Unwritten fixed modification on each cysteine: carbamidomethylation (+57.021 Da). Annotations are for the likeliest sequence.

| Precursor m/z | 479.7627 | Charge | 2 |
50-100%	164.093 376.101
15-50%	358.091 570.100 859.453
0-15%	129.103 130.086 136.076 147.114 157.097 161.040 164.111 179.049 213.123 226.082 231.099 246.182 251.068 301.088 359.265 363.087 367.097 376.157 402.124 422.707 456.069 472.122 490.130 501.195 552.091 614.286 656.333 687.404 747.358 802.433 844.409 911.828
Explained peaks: 859.453 -> y8; 129.103 -> a2; 147.114 -> y1; 359.265 -> y3; 802.433 -> y7; 157.097 -> b2; 246.182 -> y2; 687.404 -> y6; 130.086 -> y1-NH3; 402.124 -> internal GDND; 501.195 -> b5
Best hit: VGDNDVLVK
Chance of being right: 0.99
Modified residues: none
Mass error: -2.4 ppm
Share of listed intensity explained: 25%
Bonds covered: 7 of 8
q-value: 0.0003
Measured neutral mass: 957.511 Da
Order not shown by the fragments: N4-D5

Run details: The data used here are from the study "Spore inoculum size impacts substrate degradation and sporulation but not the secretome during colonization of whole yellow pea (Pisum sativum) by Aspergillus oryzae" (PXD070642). Species in the dataset: Lathyrus oleraceus and Aspergillus oryzae RIB40. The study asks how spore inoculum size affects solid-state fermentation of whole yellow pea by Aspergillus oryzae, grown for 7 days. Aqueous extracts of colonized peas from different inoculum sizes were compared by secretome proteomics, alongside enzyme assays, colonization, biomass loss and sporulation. Proteolytic enzyme: trypsin. Measured on Orbitrap Exploris 480.